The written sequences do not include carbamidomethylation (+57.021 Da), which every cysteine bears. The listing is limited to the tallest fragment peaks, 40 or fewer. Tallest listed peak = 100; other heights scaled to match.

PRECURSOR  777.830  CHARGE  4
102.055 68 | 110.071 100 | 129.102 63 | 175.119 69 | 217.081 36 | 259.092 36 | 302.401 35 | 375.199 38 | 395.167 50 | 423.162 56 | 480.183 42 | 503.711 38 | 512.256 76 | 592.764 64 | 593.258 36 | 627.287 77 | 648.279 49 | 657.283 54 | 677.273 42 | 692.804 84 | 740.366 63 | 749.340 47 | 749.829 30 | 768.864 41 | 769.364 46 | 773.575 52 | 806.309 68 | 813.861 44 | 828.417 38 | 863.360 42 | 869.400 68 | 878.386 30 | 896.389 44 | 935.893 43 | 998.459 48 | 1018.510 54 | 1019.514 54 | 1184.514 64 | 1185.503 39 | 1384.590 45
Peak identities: y1 at 175.119 | y3 at 375.199 | y4 at 512.256 | y5 at 627.287 | y6 at 740.366 | y7 at 869.400 | y8 at 998.459 | y10 at 1184.514 | y10^2 at 592.764 | y11^2 at 657.283 | y12 at 1384.590 | y12^2 at 692.804 | y13^2 at 749.340 | y14^2 at 813.861 | y15^2 at 878.386 | y16^2 at 935.893 | b4 at 423.162 | b5 at 480.183 | b10^2 at 503.711 | b13^2 at 677.273 | b15^2 at 806.309 | y11-H2O^2 at 648.279 | a4 at 395.167 | prec-NH3^4 at 773.575 | int(TD) at 217.081 | int(EE) at 259.092 | Imm-E at 102.055 | Imm-H at 110.071 | y10^2 13C at 593.258 | y13^2 13C at 749.829 | y10 13C at 1185.503
Putative peptide: (fo)-EAGHGPGKDEMTDEELAEGEEEIDHAER, probability 90%
Monoisotopic mass: 3107.2898 Da
Explained intensity: 80%
Measured neutral mass: 3107.291 Da
Residues the ladder does not order: E1-H4, P6-E10, M11-T12, G19-E20, A26-E27

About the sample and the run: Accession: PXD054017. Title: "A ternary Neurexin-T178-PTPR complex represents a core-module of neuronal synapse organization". Species listed for the study: Mus musculus and Rattus norvegicus. The sample: material: brain membrane fraction; treatment: none (input membranes); method: Q Exactive HF-X, HCD top25. Peptides were generated by digestion with trypsin. Fragmentation technique: HCD.